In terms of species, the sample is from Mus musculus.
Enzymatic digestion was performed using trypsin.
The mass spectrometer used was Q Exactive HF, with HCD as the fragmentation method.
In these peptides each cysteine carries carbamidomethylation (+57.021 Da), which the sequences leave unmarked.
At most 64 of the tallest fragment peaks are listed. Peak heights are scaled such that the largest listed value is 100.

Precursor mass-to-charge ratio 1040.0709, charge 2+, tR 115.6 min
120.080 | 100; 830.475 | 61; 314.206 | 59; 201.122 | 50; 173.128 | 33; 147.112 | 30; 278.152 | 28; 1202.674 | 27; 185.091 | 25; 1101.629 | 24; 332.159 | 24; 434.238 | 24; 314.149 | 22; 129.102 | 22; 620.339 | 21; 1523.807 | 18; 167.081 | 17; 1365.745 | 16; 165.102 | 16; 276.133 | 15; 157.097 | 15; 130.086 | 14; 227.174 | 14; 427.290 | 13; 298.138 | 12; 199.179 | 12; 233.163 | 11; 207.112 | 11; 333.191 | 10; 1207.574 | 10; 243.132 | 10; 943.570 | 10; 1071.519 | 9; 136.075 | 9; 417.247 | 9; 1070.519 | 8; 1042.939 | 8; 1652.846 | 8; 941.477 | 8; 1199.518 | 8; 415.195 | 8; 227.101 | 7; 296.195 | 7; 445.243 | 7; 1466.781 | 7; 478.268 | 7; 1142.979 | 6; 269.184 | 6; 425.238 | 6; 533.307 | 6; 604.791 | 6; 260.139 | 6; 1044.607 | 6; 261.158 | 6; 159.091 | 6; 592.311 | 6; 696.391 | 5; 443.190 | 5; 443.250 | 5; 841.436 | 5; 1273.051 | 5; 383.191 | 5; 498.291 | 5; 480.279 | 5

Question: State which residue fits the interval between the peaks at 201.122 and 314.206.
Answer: With a residue mass of 113.084, leucine or isoleucine (L/I) matches the gap of 113.084.

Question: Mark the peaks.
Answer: 147.112 is y1, 333.191 is y2, 434.238 is y3, 533.307 is y4, 620.339 is y5, 830.475 is y7, 1044.607 is y9, 1101.629 is y10, 1202.674 is y11, 1365.745 is y12, 1466.781 is y13, 1523.807 is y14, 1652.846 is y15, 201.122 is b2, 314.206 is b3, 427.290 is b4, 129.102 is y1-H2O, 130.086 is y1-NH3, 296.195 is b3-H2O, 696.391 is b7-H2O, 173.128 is a2, 199.179 is int II-CO, 227.174 is int II, 243.132 is int LE, 498.291 is int PISVT, 136.075 is Y immonium, 159.091 is W immonium

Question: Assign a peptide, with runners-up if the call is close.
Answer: SIILEGTYTGTLPISVTWK
Estimated probability: 0.99
Competing matches: -

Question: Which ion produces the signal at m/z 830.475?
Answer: mz=830.475; ion=y7; description=the last 7 residues (PISVTWK), charge 1+

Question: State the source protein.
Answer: Titin (Ttn, A2ASS6), residues 6890 to 6908.